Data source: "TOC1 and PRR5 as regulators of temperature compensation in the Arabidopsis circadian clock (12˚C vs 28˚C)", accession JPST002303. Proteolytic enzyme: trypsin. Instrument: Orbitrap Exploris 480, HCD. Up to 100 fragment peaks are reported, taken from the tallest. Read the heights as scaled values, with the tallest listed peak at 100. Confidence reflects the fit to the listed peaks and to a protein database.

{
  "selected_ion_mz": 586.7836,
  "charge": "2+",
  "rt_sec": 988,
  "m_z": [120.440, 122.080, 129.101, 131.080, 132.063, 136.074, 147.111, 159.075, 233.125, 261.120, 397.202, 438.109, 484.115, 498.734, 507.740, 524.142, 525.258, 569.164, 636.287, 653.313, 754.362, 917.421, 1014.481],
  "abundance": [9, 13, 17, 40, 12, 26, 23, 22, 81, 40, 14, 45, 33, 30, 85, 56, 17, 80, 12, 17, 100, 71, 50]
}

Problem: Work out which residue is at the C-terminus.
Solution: The residue is lysine (K).

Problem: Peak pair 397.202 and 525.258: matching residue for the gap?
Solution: That is a gap of 128.056, so it matches glutamine (Q) (residue mass 128.059).

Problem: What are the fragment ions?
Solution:
147.11,y1+
397.20,y3+
525.26,y4+
653.31,y5+
754.36,y6+
917.42,y7+
1014.48,y8+
507.74,y8++
159.08,b2+
129.10,y1-H2O+
636.29,y5-NH3+
498.73,y8-H2O++
131.08,a2+
233.13,internal PY-CO
261.12,internal PY
136.07,Y immonium

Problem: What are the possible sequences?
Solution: GTPYTQQSYK [confident, 99%]

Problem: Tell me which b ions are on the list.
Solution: b2.

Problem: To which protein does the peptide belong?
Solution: non-specific serine/threonine protein kinase (AT9943_LOCUS10040, A0A7G2EM74), residues 575 to 584 (not unique: other genes encoding it, 3).